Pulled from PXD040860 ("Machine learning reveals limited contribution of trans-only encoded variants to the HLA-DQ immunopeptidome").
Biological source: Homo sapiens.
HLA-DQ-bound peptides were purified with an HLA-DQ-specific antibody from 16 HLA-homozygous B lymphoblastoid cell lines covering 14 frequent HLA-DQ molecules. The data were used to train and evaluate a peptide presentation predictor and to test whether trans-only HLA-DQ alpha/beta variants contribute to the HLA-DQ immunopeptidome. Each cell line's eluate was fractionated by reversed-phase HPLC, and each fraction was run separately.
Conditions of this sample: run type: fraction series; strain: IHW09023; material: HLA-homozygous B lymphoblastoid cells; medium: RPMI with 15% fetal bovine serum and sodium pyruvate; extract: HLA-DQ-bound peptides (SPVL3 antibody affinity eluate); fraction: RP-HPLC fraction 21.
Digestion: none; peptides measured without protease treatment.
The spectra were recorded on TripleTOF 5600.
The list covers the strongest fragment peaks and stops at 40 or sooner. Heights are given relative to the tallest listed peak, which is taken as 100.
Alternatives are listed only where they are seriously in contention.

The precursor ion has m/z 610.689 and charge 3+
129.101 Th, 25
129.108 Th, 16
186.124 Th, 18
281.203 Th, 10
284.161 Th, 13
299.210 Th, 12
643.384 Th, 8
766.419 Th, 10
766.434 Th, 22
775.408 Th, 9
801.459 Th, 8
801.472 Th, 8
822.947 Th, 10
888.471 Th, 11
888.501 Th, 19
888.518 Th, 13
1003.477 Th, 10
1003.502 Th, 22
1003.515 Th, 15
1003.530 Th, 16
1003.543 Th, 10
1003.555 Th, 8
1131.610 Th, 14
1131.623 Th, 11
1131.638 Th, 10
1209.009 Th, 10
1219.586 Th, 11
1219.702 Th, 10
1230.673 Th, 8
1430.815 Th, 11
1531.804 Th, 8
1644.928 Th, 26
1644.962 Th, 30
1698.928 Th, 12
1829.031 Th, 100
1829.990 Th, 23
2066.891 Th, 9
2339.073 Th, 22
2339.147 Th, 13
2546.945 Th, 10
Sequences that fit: {"GKITSIVKDSSAARNGLL": "high, 99%"}
Chemical formula: C78H140N24O26 | Calculated mass: 1829.0371 Da | Explained intensity: 26% | Bond coverage: 10 of 17 | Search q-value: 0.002
Matched peaks:
186.124 → b2+
299.210 → b3+
643.384 → y6+
766.419 → y15++
801.459 → y8+
888.501 → y9+
1003.515 → y10+
1131.610 → y11+
1230.673 → y12+
1430.815 → y14+
1644.928 → y16+
1698.928 → b17+